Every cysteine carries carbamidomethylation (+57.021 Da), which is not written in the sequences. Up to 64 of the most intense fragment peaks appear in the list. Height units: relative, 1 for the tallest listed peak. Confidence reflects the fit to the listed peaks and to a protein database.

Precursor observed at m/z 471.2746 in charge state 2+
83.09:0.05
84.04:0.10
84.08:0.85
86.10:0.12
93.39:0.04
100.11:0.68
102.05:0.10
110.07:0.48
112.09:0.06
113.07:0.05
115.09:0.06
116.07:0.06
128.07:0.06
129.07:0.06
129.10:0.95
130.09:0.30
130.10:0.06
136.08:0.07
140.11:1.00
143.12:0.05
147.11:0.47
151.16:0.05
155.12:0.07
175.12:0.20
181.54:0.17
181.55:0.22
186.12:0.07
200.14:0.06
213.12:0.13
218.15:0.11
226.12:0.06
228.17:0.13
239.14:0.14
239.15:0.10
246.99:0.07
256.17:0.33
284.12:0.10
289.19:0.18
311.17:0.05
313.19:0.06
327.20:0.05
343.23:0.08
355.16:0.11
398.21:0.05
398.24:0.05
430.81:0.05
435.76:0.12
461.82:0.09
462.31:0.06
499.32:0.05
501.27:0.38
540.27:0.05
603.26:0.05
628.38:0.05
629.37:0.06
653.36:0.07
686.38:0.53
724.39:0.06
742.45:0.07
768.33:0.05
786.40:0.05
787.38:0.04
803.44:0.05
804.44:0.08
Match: AK[+56.0262]GKPDAAK [90%]
PTMs: propionylation on K2
Formula: C41H72N12O13
Calculated mass: 940.5342 Da
Neutral mass: 940.535 Da
Order not shown by the fragments: P5-D6
Identified fragments: {"84.08": "imm K-NH3", "129.10": "y1-H2O", "130.09": "y1-NH3", "147.11": "y1", "200.14": "y2-H2O", "218.15": "y2", "228.17": "a2", "239.14": "b2-NH3", "256.17": "b2", "284.12": "PDA internal", "289.19": "y3", "313.19": "b3", "355.16": "PDAA internal", "398.21": "GKPD internal", "435.76": "y8^2", "501.27": "y5", "653.36": "b6", "686.38": "y7", "724.39": "b7"}

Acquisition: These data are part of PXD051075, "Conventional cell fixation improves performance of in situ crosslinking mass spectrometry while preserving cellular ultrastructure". Species in the dataset: Escherichia coli and Homo sapiens. Live, formaldehyde-fixed or fixed+permeabilized A549 cells labeled with 1 mM NHS ester for 30 min, Tris-quenched, formaldehyde reversed by boiling, SP3 cleanup, trypsin digest, C18 ZipTip; nanoLC C18 50 cm, Orbitrap Eclipse DDA stepped HCD. Sample details: strain: A549; material: cells; treatment: no fixation; dose: 1 mM labeling reagent; time: 30 min labeling; medium: Ham's F-12K with 10% FBS. Peptides were produced with trypsin as the protease. Instrument = Orbitrap Eclipse; fragmentation = HCD.